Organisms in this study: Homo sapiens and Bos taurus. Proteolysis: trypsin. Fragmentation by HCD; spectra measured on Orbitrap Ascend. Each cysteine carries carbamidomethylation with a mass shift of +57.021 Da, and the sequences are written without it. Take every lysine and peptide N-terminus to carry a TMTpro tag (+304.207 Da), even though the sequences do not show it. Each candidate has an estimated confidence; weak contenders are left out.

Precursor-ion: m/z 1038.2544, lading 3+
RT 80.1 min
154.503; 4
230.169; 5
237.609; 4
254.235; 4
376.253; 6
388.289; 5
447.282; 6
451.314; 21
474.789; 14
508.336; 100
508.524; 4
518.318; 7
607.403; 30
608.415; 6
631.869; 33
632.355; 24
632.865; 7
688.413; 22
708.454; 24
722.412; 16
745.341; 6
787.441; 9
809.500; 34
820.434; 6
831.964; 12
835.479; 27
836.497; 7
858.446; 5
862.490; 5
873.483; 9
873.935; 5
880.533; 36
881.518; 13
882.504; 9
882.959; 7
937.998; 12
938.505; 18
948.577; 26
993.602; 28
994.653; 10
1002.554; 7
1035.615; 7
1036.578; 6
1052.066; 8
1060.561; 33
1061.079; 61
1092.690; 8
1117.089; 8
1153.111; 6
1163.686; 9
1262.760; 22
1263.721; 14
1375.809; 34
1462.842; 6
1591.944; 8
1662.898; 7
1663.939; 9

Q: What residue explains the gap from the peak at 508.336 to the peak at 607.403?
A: Taking the difference yields 99.067, in agreement with valine (V), residue mass 99.068.

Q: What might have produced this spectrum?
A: AAFQIISQVISEATEQVLATTVGK [confident]

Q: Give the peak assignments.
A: {"508.336": "y2", "880.533": "y6", "809.500": "y5", "1375.809": "b10", "607.403": "y3", "993.602": "y7", "835.479": "b5", "948.577": "b6", "708.454": "y4", "1262.760": "b9", "451.314": "y1", "722.412": "b4", "1163.686": "b8", "1092.690": "y8", "1662.898": "b13", "1035.615": "b7", "1462.842": "b11", "376.253": "b1", "447.282": "b2"}

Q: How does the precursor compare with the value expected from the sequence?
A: The computed m/z is 1038.2632; the error is therefore -8.4 ppm.